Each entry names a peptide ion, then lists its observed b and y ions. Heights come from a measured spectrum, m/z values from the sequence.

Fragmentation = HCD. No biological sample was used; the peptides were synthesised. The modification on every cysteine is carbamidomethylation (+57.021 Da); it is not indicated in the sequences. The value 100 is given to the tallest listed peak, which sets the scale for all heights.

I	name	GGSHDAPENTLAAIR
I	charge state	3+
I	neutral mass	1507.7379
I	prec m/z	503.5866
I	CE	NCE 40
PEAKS
175.119 (36) y1, 272.184 (1) y5^2,
288.203 (10) y2, 311.633 (10) b7^2,
339.141 (8) b4, 359.240 (29) y3,
430.277 (100) y4, 454.168 (29) b5,
483.699 (1) b10^2, 525.205 (60) b6,
543.361 (39) y5, 622.258 (5) b7,
644.409 (12) y6, 751.301 (15) b8,
758.452 (7) y7, 865.344 (6) b9,
966.391 (3) b10

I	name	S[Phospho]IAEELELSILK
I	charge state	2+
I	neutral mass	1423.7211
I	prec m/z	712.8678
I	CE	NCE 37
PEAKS
147.113 (63) y1, 260.197 (68) y2,
281.090 (53) b2, 352.127 (31) b3,
373.281 (39) y3, 460.313 (100) y4,
573.397 (66) y5, 702.440 (82) y6,
815.524 (96) y7, 944.566 (95) y8,
1073.609 (95) y9, 1144.646 (86) y10

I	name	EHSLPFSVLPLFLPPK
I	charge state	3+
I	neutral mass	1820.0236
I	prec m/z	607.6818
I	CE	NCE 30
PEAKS
147.113 (3) y1, 244.166 (9) y2,
267.109 (5) b2, 341.218 (90) y3,
354.141 (4) b3, 399.693 (6) b7^2,
406.257 (32) y7^2, 454.302 (8) y4,
462.799 (4) y8^2, 467.225 (15) b4,
564.278 (3) b5, 601.371 (10) y5,
711.346 (5) b6, 714.455 (8) y6,
798.378 (19) b7, 811.508 (100) y7,
897.446 (37) b8, 924.592 (10) y8,
1010.531 (8) b9, 1023.660 (2) y9,
1110.692 (2) y10

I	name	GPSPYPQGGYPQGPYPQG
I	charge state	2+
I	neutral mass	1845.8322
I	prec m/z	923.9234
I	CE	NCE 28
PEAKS
155.081 (3) b2, 204.098 (9) y2,
242.114 (3) b3, 301.151 (100) y3,
339.166 (2) b4, 464.214 (3) y4,
502.230 (10) b5, 561.267 (4) y5,
618.288 (13) y6, 727.341 (5) b7,
784.362 (4) b8, 841.384 (3) b9,
843.400 (32) y8, 1004.447 (22) b10,
1006.463 (2) y9, 1120.506 (2) y11,
1229.559 (11) b12, 1286.580 (7) b13,
1345.617 (10) y13, 1546.696 (18) b15

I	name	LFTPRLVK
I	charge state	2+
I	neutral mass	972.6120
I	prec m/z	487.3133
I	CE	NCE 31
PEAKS
147.113 (14) y1, 246.181 (2) y2,
261.160 (36) b2, 306.713 (5) y5^2,
357.237 (13) y6^2, 362.207 (5) b3,
430.771 (10) y7^2, 515.366 (3) y4,
612.419 (69) y5, 615.361 (4) b5,
713.467 (100) y6, 728.445 (5) b6,
827.514 (12) b7, 860.535 (44) y7

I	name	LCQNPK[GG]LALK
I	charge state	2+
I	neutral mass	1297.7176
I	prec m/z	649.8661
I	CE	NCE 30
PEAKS
147.113 (20) y1, 260.197 (16) y2,
274.122 (48) b2, 331.234 (17) y3,
392.258 (6) y6^2, 402.181 (12) b3,
444.318 (14) y4, 513.309 (4) y8^2,
516.224 (11) b4, 593.324 (38) y9^2,
686.456 (8) y5, 783.509 (100) y6,
855.414 (2) b6, 897.552 (53) y7,
968.498 (2) b7, 1025.610 (58) y8,
1039.535 (5) b8, 1152.619 (3) b9,
1185.641 (6) y9

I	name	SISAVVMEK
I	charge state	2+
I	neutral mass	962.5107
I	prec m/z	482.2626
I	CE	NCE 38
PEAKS
147.113 (60) y1, 201.123 (57) b2,
276.155 (51) y2, 288.155 (6) b3,
359.193 (2) b4, 407.196 (100) y3,
506.264 (57) y4, 605.333 (23) y5,
676.370 (11) y6, 763.402 (57) y7

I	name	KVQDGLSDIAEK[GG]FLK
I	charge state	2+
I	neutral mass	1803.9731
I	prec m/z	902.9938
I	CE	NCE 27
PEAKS
147.113 (29) y1, 356.229 (25) b3,
407.265 (24) y3, 471.256 (100) b4,
641.362 (25) b6, 649.403 (20) y4,
789.412 (46) y13^2, 829.941 (34) b14^2,
838.946 (41) y14^2, 849.483 (37) y6,
956.505 (32) b9, 962.567 (39) y7,
1027.542 (34) b10, 1156.584 (53) b11,
1164.626 (43) y9, 1334.731 (89) y11,
1449.758 (31) y12

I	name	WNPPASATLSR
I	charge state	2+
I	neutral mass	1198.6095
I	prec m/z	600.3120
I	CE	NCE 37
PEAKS
175.119 (8) y1, 262.151 (3) y2,
301.130 (13) b2, 375.235 (3) y3,
401.725 (51) y8^2, 450.251 (78) y9^2,
476.283 (8) y4, 547.320 (10) y5,
634.352 (37) y6, 705.389 (39) y7,
802.442 (100) y8, 899.495 (75) y9,
1013.537 (4) y10

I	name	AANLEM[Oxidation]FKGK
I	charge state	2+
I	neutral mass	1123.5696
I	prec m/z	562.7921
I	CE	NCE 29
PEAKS
143.081 (40) b2, 147.113 (30) y1,
204.134 (39) y2, 257.124 (62) b3,
332.229 (8) y3, 370.208 (13) b4,
434.733 (16) y7^2, 479.298 (8) y4,
491.755 (100) y8^2, 499.251 (4) b5,
527.273 (54) y9^2, 626.333 (30) y5,
755.376 (92) y6, 868.460 (47) y7,
921.450 (4) b8, 982.503 (49) y8

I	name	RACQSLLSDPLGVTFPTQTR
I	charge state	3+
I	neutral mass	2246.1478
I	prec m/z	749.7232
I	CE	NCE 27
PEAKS
175.119 (2) y1, 276.167 (3) y2,
301.666 (12) y5^2, 302.137 (1) b5^2,
358.679 (4) b6^2, 375.201 (7) y6^2,
404.225 (1) y3, 415.221 (11) b7^2,
425.725 (2) y7^2, 458.737 (2) b8^2,
475.259 (1) y8^2, 505.273 (3) y4,
516.251 (9) b9^2, 564.777 (36) b10^2,
602.326 (100) y5, 608.838 (28) y11^2,
621.319 (9) b11^2, 649.830 (33) b12^2,
666.351 (2) y12^2, 699.364 (13) b13^2,
716.351 (26) b6, 749.394 (76) y6,
749.888 (29) b14^2, 823.422 (2) b15^2,
829.435 (19) b7, 850.442 (84) y7,
916.467 (12) b8, 949.510 (16) y8,
1006.532 (47) y9, 1031.494 (67) b9,
1119.616 (6) y10, 1128.547 (1) b10,
1216.668 (11) y11, 1241.631 (11) b11,
1298.652 (15) b12, 1331.695 (1) y12,
1397.721 (4) b13, 1418.727 (2) y13,
1498.768 (2) b14

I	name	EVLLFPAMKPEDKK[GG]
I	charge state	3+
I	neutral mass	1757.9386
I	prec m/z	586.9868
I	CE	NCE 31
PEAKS
229.118 (19) b2, 261.156 (11) y1,
342.202 (8) b3, 365.690 (1) y5^2,
389.251 (4) y2, 429.738 (1) y6^2,
455.286 (2) b4, 495.258 (2) y7^2,
504.278 (5) y3, 530.776 (6) y8^2,
579.303 (100) y9^2, 633.320 (2) y4,
652.837 (56) y10^2, 709.379 (15) y11^2,
730.373 (38) y5, 765.921 (21) y12^2,
858.468 (8) y6, 989.508 (5) y7,
1060.546 (6) y8, 1157.598 (11) y9